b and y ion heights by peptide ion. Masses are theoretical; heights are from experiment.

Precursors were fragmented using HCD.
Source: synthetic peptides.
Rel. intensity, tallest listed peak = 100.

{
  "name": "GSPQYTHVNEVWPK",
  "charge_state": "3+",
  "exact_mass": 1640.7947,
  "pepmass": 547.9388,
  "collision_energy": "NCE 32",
  "m_z": [145.061, 147.113, 244.166, 430.245, 504.767, 555.291, 636.822, 658.356, 700.852, 749.378, 772.399, 871.467, 1008.526, 1109.574, 1272.637],
  "relInt": [27, 16, 100, 24, 24, 16, 44, 9, 24, 56, 42, 16, 9, 7, 7],
  "ion": ["b2+", "y1+", "y2+", "y3+", "y8++", "y9++", "y10++", "y5+", "y11++", "y12++", "y6+", "y7+", "y8+", "y9+", "y10+"]
}

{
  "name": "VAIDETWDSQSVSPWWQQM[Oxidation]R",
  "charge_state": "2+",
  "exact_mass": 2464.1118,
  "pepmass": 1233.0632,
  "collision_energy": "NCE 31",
  "m_z": [171.113, 175.119, 284.197, 322.154, 399.224, 450.213, 528.266, 578.271, 629.314, 764.351, 815.393, 930.420, 950.430, 1017.452, 1047.483, 1134.515, 1145.511, 1233.583, 1320.615, 1448.674, 1535.706, 1650.733],
  "relInt": [11, 12, 2, 14, 10, 24, 10, 42, 15, 34, 9, 18, 6, 7, 100, 96, 7, 38, 34, 6, 14, 6],
  "ion": ["b2+", "y1+", "b3+", "y2+", "b4+", "y3+", "b5+", "y4+", "b6+", "y5+", "b7+", "b8+", "y6+", "b9+", "y7+", "y8+", "b10+", "y9+", "y10+", "y11+", "y12+", "y13+"]
}

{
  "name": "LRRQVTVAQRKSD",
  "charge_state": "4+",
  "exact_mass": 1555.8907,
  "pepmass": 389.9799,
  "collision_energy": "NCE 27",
  "m_z": [134.045, 213.650, 221.077, 377.738, 403.583, 427.272, 446.281, 452.746, 462.791, 475.292, 704.369],
  "relInt": [43, 14, 14, 43, 29, 43, 100, 29, 29, 29, 29],
  "ion": ["y1+", "b3++", "y2+", "b6++", "b10+++", "b7++", "b11+++", "y8++", "b8++", "b12+++", "y6+"]
}

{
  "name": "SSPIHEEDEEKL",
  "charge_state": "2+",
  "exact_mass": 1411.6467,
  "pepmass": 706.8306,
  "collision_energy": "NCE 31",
  "m_z": [175.071, 260.197, 272.124, 389.239, 514.730, 518.282, 522.267, 619.799, 651.310, 663.315, 762.352, 891.394, 895.379, 1024.422, 1028.453, 1153.464, 1238.590],
  "relInt": [10, 27, 7, 11, 24, 6, 10, 100, 7, 8, 8, 21, 19, 19, 41, 43, 9],
  "ion": ["b2+", "y2+", "b3+", "y3+", "y8++", "y4+", "b5+", "y10++", "b6+", "y11++", "y6+", "y7+", "b8+", "b9+", "y8+", "b10+", "y10+"]
}

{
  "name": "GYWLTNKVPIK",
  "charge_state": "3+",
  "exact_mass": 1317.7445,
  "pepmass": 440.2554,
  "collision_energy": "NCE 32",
  "m_z": [147.113, 221.092, 260.197, 357.250, 400.255, 407.171, 456.318, 456.797, 549.837, 584.413, 698.456, 799.504, 912.588],
  "relInt": [42, 16, 12, 100, 12, 5, 19, 23, 21, 7, 16, 65, 16],
  "ion": ["y1+", "b2+", "y2+", "y3+", "y7++", "b3+", "y4+", "y8++", "y9++", "y5+", "y6+", "y7+", "y8+"]
}

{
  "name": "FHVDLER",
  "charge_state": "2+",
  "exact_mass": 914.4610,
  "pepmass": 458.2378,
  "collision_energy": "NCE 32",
  "m_z": [175.119, 285.135, 304.162, 384.203, 384.704, 417.246, 499.230, 532.273, 612.314, 631.341, 768.400],
  "relInt": [26, 71, 2, 9, 67, 35, 2, 46, 1, 100, 6],
  "ion": ["y1+", "b2+", "y2+", "b3+", "y6++", "y3+", "b4+", "y4+", "b5+", "y5+", "y6+"]
}

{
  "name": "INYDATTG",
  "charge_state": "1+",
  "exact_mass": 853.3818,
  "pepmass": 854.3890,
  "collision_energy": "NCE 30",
  "m_z": [177.087, 228.134, 391.198, 506.225, 577.262, 627.262, 678.309],
  "relInt": [9, 100, 13, 32, 15, 6, 10],
  "ion": ["y2+", "b2+", "b3+", "b4+", "b5+", "y6+", "b6+"]
}

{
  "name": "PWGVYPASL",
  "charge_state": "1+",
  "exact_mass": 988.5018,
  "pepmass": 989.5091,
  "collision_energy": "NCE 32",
  "m_z": [219.134, 284.139, 341.161, 387.224, 440.229, 550.287, 603.293, 700.345, 771.382, 858.414],
  "relInt": [8, 54, 91, 63, 100, 44, 44, 6, 4, 3],
  "ion": ["y2+", "b2+", "b3+", "y4+", "b4+", "y5+", "b5+", "b6+", "b7+", "b8+"]
}